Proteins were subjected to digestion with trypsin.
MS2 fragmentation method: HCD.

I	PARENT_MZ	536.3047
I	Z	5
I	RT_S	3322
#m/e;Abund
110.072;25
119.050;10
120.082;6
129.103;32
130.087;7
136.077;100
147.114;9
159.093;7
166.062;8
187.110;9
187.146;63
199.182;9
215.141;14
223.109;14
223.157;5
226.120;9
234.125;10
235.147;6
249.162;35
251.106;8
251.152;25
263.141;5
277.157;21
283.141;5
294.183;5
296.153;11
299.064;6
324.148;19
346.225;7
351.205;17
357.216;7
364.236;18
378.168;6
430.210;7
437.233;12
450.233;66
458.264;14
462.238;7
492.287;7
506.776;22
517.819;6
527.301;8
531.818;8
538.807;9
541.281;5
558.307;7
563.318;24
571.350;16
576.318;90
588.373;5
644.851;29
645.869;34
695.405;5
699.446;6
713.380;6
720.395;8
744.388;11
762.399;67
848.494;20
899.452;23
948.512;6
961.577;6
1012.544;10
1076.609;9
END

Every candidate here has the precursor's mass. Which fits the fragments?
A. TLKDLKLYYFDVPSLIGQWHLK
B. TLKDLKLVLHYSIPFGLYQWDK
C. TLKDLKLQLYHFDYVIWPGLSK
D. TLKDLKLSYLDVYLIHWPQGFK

The peptide is TLKDLKLSYLDVYLIHWPQGFK (D). How many b and y ions does each candidate match? 5 for A, 5 for B, 6 for C and 18 for D.

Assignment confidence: 0.99
Peak labels:
ion	m/z
y1+ +K	147.114
y2+ +F	294.183
y3+ +G	351.205
y5+ +PQ	576.318
y6+ +W	762.399
y7+ +H	899.452
y7++	450.233
y8+ +I	1012.544
y8++	506.776
y9++ +L	563.318
y10++ +Y	644.851
b2+ +TL	215.141
b4+ +KD	458.264
b5+ +L	571.350
b6+ +K	699.446
b9++ +LSY	531.818
b11++ +LD	645.869
b12++ +V	695.405
y1-H2O+	129.103
y1-NH3+	130.087
y2-NH3+	277.157
y4-NH3+	462.238
a2+	187.146
int SY-CO	223.109
int IH-CO	223.157
int PQ	226.120
int VY-CO	235.147
int SY	251.106
int IH	251.152
int VY	263.141
int PQG	283.141
int HW-CO	296.153
int HW	324.148
int LKD	357.216
int LIH	364.236
int DVY	378.168
int PQGF	430.210
int IHW	437.233
int KLSY	492.287
int YLIH	527.301
H immonium	110.072
F immonium	120.082
Y immonium	136.077
W immonium	159.093